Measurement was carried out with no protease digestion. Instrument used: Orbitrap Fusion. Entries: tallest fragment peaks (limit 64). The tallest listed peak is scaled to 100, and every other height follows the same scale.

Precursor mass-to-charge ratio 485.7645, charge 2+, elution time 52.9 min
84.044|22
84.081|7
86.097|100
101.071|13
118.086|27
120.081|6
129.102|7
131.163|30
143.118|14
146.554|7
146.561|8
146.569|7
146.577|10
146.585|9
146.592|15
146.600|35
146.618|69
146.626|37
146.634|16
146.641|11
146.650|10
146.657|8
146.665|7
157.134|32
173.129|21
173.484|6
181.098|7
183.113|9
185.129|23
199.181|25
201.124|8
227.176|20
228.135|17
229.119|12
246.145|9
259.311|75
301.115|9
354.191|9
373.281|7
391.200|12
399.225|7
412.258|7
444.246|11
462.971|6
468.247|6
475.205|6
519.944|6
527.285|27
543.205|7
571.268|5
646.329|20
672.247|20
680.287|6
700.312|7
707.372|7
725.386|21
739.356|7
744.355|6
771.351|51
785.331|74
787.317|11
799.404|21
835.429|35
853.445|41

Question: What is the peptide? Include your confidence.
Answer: ILANDPTQV
Match probability: 0.99

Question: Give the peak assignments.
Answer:
118.086  y1 +V
246.145  y2 +Q
444.246  y4 +PT
744.355  y7 +AND
227.176  b2 +IL
412.258  b4 +AN
527.285  b5 +D
725.386  b7 +PT
853.445  b8 +Q
228.135  y2-H2O
229.119  y2-NH3
707.372  b7-H2O
835.429  b8-H2O
199.181  a2
301.115  internal-AND
84.044  immonium Q-NH3
86.097  immonium L/I
101.071  immonium Q

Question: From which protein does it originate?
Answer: Mitogen-activated protein kinase kinase kinase 6 (MAP3K6, O95382), residues 449 to 457.

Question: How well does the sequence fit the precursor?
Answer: The mass error is +1.4 ppm, as the calculated m/z is 485.7638.

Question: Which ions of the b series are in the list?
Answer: b2, b4, b5, b7 and b8.

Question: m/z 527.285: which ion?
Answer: The ion b5 gives the peak at m/z 527.285; it corresponds to the first 5 residues (ILAND), charge 1+.